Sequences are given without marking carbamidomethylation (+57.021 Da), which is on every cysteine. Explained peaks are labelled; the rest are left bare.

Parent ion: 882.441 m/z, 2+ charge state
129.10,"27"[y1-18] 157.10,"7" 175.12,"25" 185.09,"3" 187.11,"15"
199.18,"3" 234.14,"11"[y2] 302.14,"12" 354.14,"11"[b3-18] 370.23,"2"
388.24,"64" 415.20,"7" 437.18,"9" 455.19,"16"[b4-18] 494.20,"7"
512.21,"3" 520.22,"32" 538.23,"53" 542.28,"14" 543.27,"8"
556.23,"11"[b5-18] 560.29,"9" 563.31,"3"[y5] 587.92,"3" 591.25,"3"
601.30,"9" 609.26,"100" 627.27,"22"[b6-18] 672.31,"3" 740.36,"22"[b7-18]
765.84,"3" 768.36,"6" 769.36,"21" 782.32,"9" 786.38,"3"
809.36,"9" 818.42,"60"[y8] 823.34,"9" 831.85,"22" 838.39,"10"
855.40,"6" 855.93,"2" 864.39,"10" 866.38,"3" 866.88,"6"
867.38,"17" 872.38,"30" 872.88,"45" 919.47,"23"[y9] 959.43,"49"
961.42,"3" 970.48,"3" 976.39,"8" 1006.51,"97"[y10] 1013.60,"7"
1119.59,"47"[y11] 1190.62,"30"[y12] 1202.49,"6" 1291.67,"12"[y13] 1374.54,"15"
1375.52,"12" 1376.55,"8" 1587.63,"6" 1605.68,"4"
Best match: Q(deam)NQTTAISTPASSEISK
Reliability: moderate
Other possibilities: QN(deam)QTTAISTPASSEISK, very low; QNQ(deam)TTAISTPASSEISK, very low
Too few site-determining ions to place the modification firmly.
Protein match: E3 SUMO-protein ligase RanBP2 (RANBP2, P49792) | Residues: 1753-1769 | Organism: Homo sapiens | Precursor neutral mass: 1762.867 Da

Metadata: The specimen is from Homo sapiens. Recorded for this sample: strain: U2OS; treatment: hydroxyurea; time: 24 h; extract: His10-SUMO-2 conjugate purification (denaturing). The digesting enzyme was trypsin. Frag. method: HCD.